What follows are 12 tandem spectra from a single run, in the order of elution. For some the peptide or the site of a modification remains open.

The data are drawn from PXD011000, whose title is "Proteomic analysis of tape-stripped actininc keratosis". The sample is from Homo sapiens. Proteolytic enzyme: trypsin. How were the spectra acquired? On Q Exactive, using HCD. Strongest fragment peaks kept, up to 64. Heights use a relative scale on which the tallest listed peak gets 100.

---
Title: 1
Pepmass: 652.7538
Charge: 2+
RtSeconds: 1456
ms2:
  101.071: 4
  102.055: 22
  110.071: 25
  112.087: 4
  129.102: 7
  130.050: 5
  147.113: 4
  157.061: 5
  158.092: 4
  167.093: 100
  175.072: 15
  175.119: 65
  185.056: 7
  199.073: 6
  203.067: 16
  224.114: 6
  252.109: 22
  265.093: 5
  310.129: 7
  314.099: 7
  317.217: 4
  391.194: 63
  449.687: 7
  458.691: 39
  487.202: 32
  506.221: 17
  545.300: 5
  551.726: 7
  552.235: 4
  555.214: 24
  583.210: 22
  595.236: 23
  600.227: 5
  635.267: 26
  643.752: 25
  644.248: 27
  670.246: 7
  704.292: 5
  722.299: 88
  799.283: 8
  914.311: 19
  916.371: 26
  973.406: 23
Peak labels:
| m/z | ion |
|---|---|
| 102.055 | imm E |
| 110.071 | imm H |
| 112.087 | imm R-NH3 |
| 158.092 | y1-NH3 |
| 175.072 | a2 |
| 175.119 | y1 |
| 185.056 | b2-H2O |
| 203.067 | b2 |
| 224.114 | int. GH(+57.02)-CO |
| 252.109 | int. GH(+57.02) |
| 314.099 | b3-H2O |
| 391.194 | y3 |
| 449.687 | y7-H2O++ |
| 458.691 | y7++ |
| 487.202 | y8++ |
| 506.221 | y4 |
| 551.726 | y9++ |
| 555.214 | a5 |
| 583.210 | b5 |
| 595.236 | y10++ |
| 635.267 | y5 |
| 643.752 | precursor-H2O++ |
| 644.248 | precursor-NH3++ |
| 670.246 | b6 |
| 704.292 | y6-H2O |
| 722.299 | y6 |
| 799.283 | b7 |
| 914.311 | b8 |
| 916.371 | y7 |
| 973.406 | y8 |
Interpretation: DSEGH(+57.02)SEDSER [75%]; else anything else [25%]

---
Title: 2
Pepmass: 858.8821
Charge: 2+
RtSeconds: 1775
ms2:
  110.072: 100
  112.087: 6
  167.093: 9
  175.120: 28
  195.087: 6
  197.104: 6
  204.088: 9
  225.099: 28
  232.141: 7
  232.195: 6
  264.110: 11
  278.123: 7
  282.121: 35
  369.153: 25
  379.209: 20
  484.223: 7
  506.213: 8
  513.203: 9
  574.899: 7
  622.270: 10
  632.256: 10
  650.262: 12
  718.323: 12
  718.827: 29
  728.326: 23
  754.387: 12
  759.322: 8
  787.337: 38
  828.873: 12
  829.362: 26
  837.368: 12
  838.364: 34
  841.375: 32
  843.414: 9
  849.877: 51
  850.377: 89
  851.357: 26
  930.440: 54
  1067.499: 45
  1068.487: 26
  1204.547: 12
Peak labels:
| m/z | ion |
|---|---|
| 110.072 | imm H |
| 112.087 | imm R-NH3 |
| 167.093 | int. GH-CO |
| 175.120 | y1 |
| 195.087 | int. GH |
| 197.104 | int. HS-CO |
| 225.099 | int. HS |
| 232.141 | y2 |
| 264.110 | b3-H2O |
| 282.121 | b3 |
| 369.153 | b4 |
| 513.203 | b6 |
| 622.270 | a7 |
| 632.256 | b7-H2O |
| 650.262 | b7 |
| 718.323 | y13++ |
| 787.337 | b8 |
| 843.414 | y7 |
| 849.877 | precursor-H2O++ |
| 850.377 | precursor-NH3++ |
| 930.440 | y8 |
| 1067.499 | y9 |
| 1204.547 | y10 |
Interpretation: SGHSGSHHSH(+57.02)TTSQGR [60%]; else anything else [40%]

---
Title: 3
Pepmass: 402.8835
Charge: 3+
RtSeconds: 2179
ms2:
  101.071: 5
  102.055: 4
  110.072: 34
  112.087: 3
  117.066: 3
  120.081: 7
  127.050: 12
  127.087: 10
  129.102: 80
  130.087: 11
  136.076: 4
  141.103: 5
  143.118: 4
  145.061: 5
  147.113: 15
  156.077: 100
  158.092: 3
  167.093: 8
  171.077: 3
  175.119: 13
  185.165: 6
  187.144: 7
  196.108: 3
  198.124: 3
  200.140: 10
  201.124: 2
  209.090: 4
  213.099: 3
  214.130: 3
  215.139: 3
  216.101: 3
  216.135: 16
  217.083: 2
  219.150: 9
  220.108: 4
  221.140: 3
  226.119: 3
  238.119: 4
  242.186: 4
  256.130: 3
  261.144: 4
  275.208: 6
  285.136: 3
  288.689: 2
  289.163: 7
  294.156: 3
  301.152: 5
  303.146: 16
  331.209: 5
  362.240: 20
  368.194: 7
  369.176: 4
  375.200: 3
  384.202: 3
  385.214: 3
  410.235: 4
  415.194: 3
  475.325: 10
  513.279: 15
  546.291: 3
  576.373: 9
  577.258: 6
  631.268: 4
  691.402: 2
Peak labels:
| m/z | ion |
|---|---|
| 129.102 | y1-H2O |
| 130.087 | y1-NH3 |
| 145.061 | a1 |
| 147.113 | y1 |
| 275.208 | y2 |
| 288.689 | y5++ |
| 301.152 | b2 |
| 362.240 | y3 |
| 415.194 | b3 |
| 475.325 | y4 |
| 576.373 | y5 |
| 631.268 | b5 |
| 691.402 | y6 |
Interpretation: (+57.02)-DKNTDTLSKK [70%]; else anything else [30%]

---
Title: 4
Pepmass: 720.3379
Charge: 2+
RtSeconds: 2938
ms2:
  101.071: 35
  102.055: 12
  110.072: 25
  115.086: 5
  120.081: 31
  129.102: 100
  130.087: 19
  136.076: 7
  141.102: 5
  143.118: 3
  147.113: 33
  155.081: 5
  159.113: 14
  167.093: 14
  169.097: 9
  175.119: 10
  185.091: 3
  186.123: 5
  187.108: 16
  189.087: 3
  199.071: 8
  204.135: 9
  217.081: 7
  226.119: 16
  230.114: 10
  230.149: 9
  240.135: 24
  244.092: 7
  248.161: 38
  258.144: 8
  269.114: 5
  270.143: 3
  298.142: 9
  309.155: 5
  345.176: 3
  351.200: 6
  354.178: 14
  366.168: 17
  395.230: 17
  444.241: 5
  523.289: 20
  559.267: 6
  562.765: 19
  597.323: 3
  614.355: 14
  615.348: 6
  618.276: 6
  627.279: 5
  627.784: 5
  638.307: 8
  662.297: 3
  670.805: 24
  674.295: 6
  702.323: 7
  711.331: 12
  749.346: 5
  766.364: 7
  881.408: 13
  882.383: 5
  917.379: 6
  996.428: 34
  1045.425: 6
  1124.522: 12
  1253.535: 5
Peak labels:
| m/z | ion |
|---|---|
| 101.071 | imm Q |
| 102.055 | imm E |
| 120.081 | imm F |
| 129.102 | y1-H2O |
| 130.087 | y1-NH3 |
| 147.113 | y1 |
| 159.113 | a2 |
| 169.097 | b2-H2O |
| 187.108 | b2 |
| 189.087 | int. SE-CO |
| 199.071 | int. SE-H2O |
| 217.081 | int. SE |
| 230.149 | y2-H2O |
| 240.135 | int. EK-H2O |
| 244.092 | int. DQ |
| 248.161 | y2 |
| 258.144 | int. EK |
| 298.142 | b3-H2O |
| 345.176 | int. SEK |
| 395.230 | y3 |
| 444.241 | b4 |
| 523.289 | y5 |
| 559.267 | b5 |
| 562.765 | y10++ |
| 618.276 | y11-H2O++ |
| 627.279 | y11++ |
| 627.784 | y11++ M+1 |
| 638.307 | y6 |
| 662.297 | y12-NH3++ |
| 670.805 | y12++ |
| 674.295 | b6 |
| 711.331 | precursor-H2O++ |
| 749.346 | y7-NH3 |
| 766.364 | y7 |
| 881.408 | y8 |
| 917.379 | b8 |
| 996.428 | y9 |
| 1045.425 | b10 |
| 1124.522 | y10 |
Interpretation: VSEKDDQDGAFTK [99%]
Modified residues: none
Calculated monoisotopic mass: 1438.6576 Da
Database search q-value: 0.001
Specificity: one end was not made by the enzyme

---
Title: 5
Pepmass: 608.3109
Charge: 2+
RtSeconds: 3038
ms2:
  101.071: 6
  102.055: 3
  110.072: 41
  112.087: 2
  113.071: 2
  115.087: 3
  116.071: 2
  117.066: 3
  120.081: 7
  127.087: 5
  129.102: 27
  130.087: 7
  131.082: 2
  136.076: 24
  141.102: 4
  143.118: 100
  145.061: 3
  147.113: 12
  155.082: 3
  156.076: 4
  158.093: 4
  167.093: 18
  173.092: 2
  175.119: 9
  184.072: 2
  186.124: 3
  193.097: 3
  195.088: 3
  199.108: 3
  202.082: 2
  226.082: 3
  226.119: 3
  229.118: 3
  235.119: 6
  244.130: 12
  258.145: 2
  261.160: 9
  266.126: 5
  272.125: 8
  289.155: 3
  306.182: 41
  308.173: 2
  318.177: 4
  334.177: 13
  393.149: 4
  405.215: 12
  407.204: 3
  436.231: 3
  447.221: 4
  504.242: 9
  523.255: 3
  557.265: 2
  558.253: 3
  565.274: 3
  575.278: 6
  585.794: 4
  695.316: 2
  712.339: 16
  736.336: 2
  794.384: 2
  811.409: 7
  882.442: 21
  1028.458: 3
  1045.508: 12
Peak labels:
| m/z | ion |
|---|---|
| 101.071 | imm Q |
| 102.055 | imm E |
| 110.072 | imm H |
| 129.102 | y1-H2O |
| 130.087 | y1-NH3 |
| 136.076 | imm Y |
| 143.118 | a1 |
| 147.113 | y1 |
| 244.130 | y2-NH3 |
| 261.160 | y2 |
| 266.126 | int. HQ |
| 306.182 | a2 |
| 308.173 | int. AVH |
| 318.177 | y3 |
| 334.177 | b2 |
| 405.215 | b3 |
| 436.231 | int. AVHQ |
| 447.221 | y4 |
| 523.255 | y9++ |
| 557.265 | y5-H2O |
| 558.253 | y5-NH3 |
| 575.278 | y5 |
| 695.316 | y6-NH3 |
| 712.339 | y6 |
| 794.384 | y7-NH3 |
| 811.409 | y7 |
| 882.442 | y8 |
| 1045.508 | y9 |
Interpretation: (+57.02)-LYAVHQEGNK [90%]
Modified residues: carbamidomethylation on the N-terminus
Calculated monoisotopic mass: 1214.6044 Da
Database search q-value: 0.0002

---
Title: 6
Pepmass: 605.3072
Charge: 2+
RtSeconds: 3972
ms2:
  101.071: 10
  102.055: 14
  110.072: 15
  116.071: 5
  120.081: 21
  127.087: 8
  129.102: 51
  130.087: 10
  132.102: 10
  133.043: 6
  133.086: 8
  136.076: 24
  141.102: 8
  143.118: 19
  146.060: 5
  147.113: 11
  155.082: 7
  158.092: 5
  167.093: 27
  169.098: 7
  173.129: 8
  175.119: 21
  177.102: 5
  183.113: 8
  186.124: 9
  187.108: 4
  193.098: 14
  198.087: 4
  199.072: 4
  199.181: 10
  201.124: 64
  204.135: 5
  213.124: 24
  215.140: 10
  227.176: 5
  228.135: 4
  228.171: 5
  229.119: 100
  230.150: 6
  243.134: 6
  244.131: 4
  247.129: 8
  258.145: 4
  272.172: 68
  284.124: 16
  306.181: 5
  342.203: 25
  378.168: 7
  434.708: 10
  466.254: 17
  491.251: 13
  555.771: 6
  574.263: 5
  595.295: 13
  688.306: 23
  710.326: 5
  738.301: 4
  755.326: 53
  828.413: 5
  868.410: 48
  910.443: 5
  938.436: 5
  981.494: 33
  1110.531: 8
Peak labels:
| m/z | ion |
|---|---|
| 102.055 | imm E |
| 110.072 | imm H |
| 133.043 | imm C(cam) |
| 158.092 | y1-NH3 |
| 175.119 | y1 |
| 199.181 | int. IL-CO |
| 201.124 | a2 |
| 215.140 | int. EI-CO |
| 227.176 | int. IL |
| 229.119 | b2 |
| 243.134 | int. EI |
| 272.172 | y2 |
| 342.203 | b3 |
| 378.168 | y5++ |
| 434.708 | y6++ |
| 466.254 | y3 |
| 491.251 | y7++ |
| 555.771 | y8++ |
| 595.295 | y4 |
| 738.301 | y5-NH3 |
| 755.326 | y5 |
| 868.410 | y6 |
| 910.443 | a7 |
| 938.436 | b7 |
| 981.494 | y7 |
| 1110.531 | y8 |
Interpretation: VEILC(+57.02)EH(+57.02)PR [75%]; else anything else [25%]

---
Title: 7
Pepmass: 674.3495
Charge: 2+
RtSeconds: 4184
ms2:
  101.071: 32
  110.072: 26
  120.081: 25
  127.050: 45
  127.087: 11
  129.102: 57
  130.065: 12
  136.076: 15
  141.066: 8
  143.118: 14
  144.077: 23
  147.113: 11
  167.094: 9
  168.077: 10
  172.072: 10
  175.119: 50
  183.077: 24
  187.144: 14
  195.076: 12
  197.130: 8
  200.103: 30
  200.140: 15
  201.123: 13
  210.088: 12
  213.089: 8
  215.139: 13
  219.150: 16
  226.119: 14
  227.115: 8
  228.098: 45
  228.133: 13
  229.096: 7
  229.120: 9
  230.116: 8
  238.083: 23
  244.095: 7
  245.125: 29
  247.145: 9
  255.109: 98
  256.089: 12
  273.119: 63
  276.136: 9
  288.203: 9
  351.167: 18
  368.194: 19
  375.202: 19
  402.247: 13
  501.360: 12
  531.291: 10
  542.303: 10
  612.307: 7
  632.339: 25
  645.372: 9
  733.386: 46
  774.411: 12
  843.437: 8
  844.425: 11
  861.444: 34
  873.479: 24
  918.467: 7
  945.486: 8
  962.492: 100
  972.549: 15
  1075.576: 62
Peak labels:
| m/z | ion |
|---|---|
| 101.071 | imm Q |
| 144.077 | a1 |
| 172.072 | b1 |
| 175.119 | y1 |
| 187.144 | int. TL-CO |
| 197.130 | int. TL-H2O |
| 200.140 | int. NL-CO |
| 215.139 | int. TL |
| 228.133 | int. NL |
| 230.116 | int. TQ |
| 244.095 | int. EN |
| 245.125 | a2 |
| 255.109 | b2-H2O |
| 273.119 | b2 |
| 288.203 | y2 |
| 368.194 | b3-H2O |
| 402.247 | y3 |
| 531.291 | y4 |
| 632.339 | y5 |
| 733.386 | y6 |
| 843.437 | y7-H2O |
| 844.425 | y7-NH3 |
| 861.444 | y7 |
| 962.492 | y8 |
| 1075.576 | y9 |
Interpretation: (+57.02)-NTLTQTTENLR [85%]; else anything else [15%]
Modified residues: carbamidomethylation on the N-terminus
Calculated monoisotopic mass: 1346.6790 Da
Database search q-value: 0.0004

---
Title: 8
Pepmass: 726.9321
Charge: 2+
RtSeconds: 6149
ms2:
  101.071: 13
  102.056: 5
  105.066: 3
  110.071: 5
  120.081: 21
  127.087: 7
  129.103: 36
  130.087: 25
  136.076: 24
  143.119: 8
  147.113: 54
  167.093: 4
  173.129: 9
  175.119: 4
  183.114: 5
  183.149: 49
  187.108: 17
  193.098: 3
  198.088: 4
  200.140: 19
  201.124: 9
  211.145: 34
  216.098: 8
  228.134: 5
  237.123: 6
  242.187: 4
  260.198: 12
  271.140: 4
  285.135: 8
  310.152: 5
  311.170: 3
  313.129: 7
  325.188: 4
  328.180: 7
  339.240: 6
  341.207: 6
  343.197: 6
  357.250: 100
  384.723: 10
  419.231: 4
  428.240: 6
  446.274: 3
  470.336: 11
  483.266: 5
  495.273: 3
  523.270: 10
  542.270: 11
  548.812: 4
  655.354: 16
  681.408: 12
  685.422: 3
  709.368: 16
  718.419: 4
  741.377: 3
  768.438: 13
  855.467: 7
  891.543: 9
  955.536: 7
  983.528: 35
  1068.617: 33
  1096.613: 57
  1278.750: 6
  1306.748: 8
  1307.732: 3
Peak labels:
| m/z | ion |
|---|---|
| 101.071 | imm Q |
| 129.103 | y1-H2O |
| 130.087 | y1-NH3 |
| 147.113 | y1 |
| 173.129 | int. LS-CO |
| 183.114 | int. LS-H2O |
| 183.149 | int. LP-CO |
| 198.088 | int. SQ-H2O |
| 201.124 | int. LS |
| 211.145 | int. LP |
| 216.098 | int. SQ |
| 242.187 | y2-H2O |
| 260.198 | y2 |
| 339.240 | y3-H2O |
| 357.250 | y3 |
| 384.723 | b6++ |
| 419.231 | b7-H2O++ |
| 428.240 | b7++ |
| 470.336 | y4 |
| 483.266 | b8-H2O++ |
| 542.270 | b4 |
| 548.812 | b9++ |
| 655.354 | b5 |
| 685.422 | y6 |
| 718.419 | precursor-NH3++ |
| 768.438 | b6 |
| 855.467 | b7 |
| 955.536 | a8 |
| 983.528 | b8 |
| 1068.617 | a9 |
| 1096.613 | b9 |
| 1278.750 | y11-H2O |
| 1306.748 | b11 |
Interpretation: RAQE(+57.02)ILSQLPIK [30%]; else (+57.02)-RAQEILSQLPIK [15%]; else anything else [55%]
The site of the modification is ambiguous.

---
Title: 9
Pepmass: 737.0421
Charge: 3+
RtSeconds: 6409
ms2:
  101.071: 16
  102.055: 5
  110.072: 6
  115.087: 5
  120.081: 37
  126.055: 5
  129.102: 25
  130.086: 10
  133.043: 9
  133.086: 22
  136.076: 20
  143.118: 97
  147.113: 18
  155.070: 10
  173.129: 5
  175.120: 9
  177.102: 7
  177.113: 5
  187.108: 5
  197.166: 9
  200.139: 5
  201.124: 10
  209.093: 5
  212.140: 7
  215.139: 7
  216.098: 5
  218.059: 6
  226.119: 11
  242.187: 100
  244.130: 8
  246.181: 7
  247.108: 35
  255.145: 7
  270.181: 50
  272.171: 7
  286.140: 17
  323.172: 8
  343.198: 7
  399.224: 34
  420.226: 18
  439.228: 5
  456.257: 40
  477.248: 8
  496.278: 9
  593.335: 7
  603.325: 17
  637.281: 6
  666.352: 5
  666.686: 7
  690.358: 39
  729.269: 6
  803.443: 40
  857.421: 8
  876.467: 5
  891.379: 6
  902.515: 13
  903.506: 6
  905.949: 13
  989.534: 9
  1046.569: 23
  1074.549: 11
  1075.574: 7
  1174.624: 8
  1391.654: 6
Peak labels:
| m/z | ion |
|---|---|
| 101.071 | imm Q |
| 102.055 | imm E |
| 120.081 | imm F |
| 133.043 | imm C(cam) |
| 143.118 | a1 |
| 173.129 | int. IS-CO |
| 175.120 | y1 |
| 187.108 | int. SV |
| 201.124 | int. IS |
| 218.059 | int. GC(+57.02) |
| 226.119 | int. PQ |
| 242.187 | a2 |
| 244.130 | int. GSV |
| 255.145 | y2-NH3 |
| 270.181 | b2 |
| 272.171 | y2 |
| 323.172 | int. PPQ |
| 399.224 | b3 |
| 420.226 | int. PPPQ |
| 439.228 | y4-NH3 |
| 456.257 | y4 |
| 477.248 | int. PPPQG |
| 496.278 | b4 |
| 593.335 | b5 |
| 603.325 | y5 |
| 637.281 | int. PPPQGC(+57.02) |
| 690.358 | y6 |
| 803.443 | y7 |
| 857.421 | y16++ |
| 902.515 | y8 |
| 905.949 | y17++ |
| 989.534 | y9 |
| 1046.569 | y10 |
| 1174.624 | y11 |
Interpretation: (+57.02)-LVEPPPQGC(+57.02)QGSVISFPSPR [70%]; else anything else [30%]

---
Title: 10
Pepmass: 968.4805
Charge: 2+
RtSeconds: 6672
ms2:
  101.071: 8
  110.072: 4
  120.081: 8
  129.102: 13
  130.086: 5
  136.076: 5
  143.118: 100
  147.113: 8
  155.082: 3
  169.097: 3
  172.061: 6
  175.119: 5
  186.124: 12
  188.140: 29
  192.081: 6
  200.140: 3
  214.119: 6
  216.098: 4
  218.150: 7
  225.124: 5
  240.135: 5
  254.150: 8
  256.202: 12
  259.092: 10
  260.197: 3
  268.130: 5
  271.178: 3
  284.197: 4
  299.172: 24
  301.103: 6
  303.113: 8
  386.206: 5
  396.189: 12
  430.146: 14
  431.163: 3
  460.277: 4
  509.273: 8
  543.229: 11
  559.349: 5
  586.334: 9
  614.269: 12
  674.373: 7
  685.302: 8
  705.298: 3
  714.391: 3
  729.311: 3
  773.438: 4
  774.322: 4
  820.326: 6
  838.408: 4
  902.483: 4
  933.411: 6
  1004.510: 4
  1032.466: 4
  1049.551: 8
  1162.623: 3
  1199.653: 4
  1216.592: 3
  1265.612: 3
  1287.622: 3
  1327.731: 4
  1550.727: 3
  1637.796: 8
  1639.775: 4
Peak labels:
| m/z | ion |
|---|---|
| 101.071 | imm Q |
| 120.081 | imm F |
| 129.102 | y1-H2O |
| 130.086 | y1-NH3 |
| 143.118 | a1 |
| 147.113 | y1 |
| 200.140 | y2-H2O |
| 216.098 | int. QS |
| 218.150 | y2 |
| 271.178 | a2 |
| 299.172 | b2 |
| 386.206 | b3 |
| 460.277 | y4 |
| 559.349 | y5 |
| 674.373 | y6 |
| 773.438 | y7 |
| 774.322 | b7 |
| 902.483 | y8 |
| 1049.551 | y9 |
| 1637.796 | y15 |
Interpretation: (+57.02)-LQSSDGEIFEVDVEIAK [75%]; else anything else [25%]

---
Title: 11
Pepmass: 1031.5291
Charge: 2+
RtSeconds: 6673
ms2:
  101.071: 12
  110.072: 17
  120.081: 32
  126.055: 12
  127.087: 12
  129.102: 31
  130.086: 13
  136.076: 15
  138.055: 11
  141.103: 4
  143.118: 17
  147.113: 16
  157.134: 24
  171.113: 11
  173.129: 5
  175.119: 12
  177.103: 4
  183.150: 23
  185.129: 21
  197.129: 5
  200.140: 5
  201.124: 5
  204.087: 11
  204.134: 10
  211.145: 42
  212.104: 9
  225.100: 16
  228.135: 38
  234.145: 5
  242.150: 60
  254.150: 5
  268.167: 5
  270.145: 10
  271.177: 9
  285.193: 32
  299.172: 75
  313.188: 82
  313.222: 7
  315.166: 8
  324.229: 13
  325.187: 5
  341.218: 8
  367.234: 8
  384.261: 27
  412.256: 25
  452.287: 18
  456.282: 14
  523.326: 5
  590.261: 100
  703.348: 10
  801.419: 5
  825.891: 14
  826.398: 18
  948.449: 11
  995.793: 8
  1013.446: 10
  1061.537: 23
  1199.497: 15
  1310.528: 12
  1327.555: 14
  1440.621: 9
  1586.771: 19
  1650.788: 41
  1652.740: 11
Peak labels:
| m/z | ion |
|---|---|
| 101.071 | imm Q |
| 129.102 | y1-H2O |
| 130.086 | y1-NH3 |
| 136.076 | imm Y |
| 143.118 | int. IG-CO |
| 147.113 | y1 |
| 157.134 | a2 |
| 171.113 | int. IG |
| 183.150 | int. PL-CO |
| 185.129 | b2 |
| 197.129 | int. VP |
| 211.145 | int. PL |
| 228.135 | int. GAV |
| 242.150 | b3 |
| 268.167 | int. AVP |
| 285.193 | a4 |
| 299.172 | int. IQG |
| 313.188 | b4 |
| 315.166 | y2-H2O |
| 324.229 | int. PLI |
| 325.187 | int. GAVP |
| 341.218 | int. IGAV |
| 384.261 | a5 |
| 412.256 | b5 |
| 452.287 | int. PLIQ |
| 590.261 | y4 |
| 703.348 | y5 |
| 825.891 | y13++ |
| 826.398 | y13++ M+1 |
| 1013.446 | y7 |
| 1199.497 | y9 |
| 1310.528 | y10-NH3 |
| 1327.555 | y10 |
| 1650.788 | y13 |
Interpretation: AIGAVPLIQGEYM(+15.99)IPC(+57.02)E(+57.02)K [40%]; else anything else [60%]

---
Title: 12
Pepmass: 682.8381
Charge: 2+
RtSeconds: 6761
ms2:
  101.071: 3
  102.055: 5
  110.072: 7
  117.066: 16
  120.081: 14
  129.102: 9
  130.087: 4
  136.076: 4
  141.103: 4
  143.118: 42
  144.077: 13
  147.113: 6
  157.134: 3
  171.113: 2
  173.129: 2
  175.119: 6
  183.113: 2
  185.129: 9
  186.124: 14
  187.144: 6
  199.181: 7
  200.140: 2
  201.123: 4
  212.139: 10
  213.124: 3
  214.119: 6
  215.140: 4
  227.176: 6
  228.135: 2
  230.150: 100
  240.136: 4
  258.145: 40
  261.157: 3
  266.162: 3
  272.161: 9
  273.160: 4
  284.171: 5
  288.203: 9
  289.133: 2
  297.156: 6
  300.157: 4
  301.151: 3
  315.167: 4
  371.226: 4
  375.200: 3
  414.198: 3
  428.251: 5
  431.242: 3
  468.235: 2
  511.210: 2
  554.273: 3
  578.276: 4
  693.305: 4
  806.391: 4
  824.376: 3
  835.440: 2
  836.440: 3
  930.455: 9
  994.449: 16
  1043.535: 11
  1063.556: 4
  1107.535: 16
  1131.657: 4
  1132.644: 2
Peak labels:
| m/z | ion |
|---|---|
| 110.072 | imm H |
| 117.066 | a1 |
| 120.081 | imm F |
| 129.102 | y1-H2O |
| 130.087 | y1-NH3 |
| 143.118 | int. IG-CO |
| 147.113 | y1 |
| 171.113 | int. IG |
| 199.181 | int. II-CO |
| 227.176 | int. II |
| 230.150 | a2 |
| 240.136 | b2-H2O |
| 258.145 | b2 |
| 266.162 | y2-H2O |
| 284.171 | y2 |
| 371.226 | b3 |
| 428.251 | b4 |
| 431.242 | y3 |
| 554.273 | y9++ |
| 578.276 | y4 |
| 693.305 | y5 |
| 806.391 | y6 |
| 930.455 | y8-CH4SO |
| 994.449 | y8 |
| 1043.535 | y9-CH4SO |
| 1107.535 | y9 |
Interpretation: (+57.02)-SIIGMIDM(+15.99)FHK [60%]; else anything else [40%]